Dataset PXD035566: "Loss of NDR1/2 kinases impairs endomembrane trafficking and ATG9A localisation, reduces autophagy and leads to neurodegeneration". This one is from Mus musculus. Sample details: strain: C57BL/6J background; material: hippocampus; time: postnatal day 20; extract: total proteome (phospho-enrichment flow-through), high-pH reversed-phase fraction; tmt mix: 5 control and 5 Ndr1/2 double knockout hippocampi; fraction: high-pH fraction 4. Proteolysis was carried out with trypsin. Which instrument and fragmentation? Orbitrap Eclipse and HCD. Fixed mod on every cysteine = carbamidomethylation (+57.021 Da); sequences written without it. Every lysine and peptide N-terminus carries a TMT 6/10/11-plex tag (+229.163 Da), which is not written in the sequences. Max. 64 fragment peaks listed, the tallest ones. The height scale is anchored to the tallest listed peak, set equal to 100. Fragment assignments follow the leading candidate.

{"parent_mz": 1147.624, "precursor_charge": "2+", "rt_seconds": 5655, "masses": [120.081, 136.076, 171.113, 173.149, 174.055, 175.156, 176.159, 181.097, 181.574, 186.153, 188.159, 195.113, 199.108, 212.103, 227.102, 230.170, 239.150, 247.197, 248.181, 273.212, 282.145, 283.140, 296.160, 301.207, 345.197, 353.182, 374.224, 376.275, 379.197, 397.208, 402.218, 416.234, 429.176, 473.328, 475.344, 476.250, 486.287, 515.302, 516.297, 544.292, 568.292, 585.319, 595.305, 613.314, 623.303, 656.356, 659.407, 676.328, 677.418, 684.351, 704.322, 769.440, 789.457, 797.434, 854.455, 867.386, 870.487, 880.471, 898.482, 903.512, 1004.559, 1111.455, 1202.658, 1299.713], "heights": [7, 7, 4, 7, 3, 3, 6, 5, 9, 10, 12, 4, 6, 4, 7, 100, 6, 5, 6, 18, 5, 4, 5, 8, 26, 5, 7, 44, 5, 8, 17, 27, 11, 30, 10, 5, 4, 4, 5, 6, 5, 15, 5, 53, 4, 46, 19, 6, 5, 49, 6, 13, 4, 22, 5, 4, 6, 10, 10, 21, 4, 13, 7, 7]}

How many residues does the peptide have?
Residues: 17.

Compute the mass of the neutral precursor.
2293.233 Da = 2 × (m/z − 1.00728).

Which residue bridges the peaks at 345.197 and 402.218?
The gap equals 57.021 and corresponds to glycine (G), which has a residue mass of 57.021.

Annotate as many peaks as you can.
230.170 is intact tag; 283.140 is internal PNA; 296.160 is internal TPP; 345.197 is b_1; 374.224 is a_2; 376.275 is y_1; 397.208 is internal PPTT; 402.218 is b_2; 429.176 is internal PEW[+15.9949]; 475.344 is y_2; 585.319 is a_4; 595.305 is b_4-H2O; 613.314 is b_4; 623.303 is internal PPTTPE; 656.356 is a_5; 659.407 is y_3-H2O; 677.418 is y_3; 684.351 is b_5; 769.440 is a_6; 797.434 is b_6; 870.487 is a_7; 880.471 is b_7-H2O; 898.482 is b_7; 903.512 is y_5; 1004.559 is y_6; 1202.658 is y_8; 1299.713 is y_9

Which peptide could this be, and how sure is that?
  DGPNALTPPPTTPEW[+15.9949]VK (probable, 90%)

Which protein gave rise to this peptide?
Sodium/potassium-transporting ATPase subunit alpha-1 (Atp1a1, Q8VDN2), residues 75 to 91; the same sequence is also encoded elsewhere (other genes: 2).

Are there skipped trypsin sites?
No missed cleavages.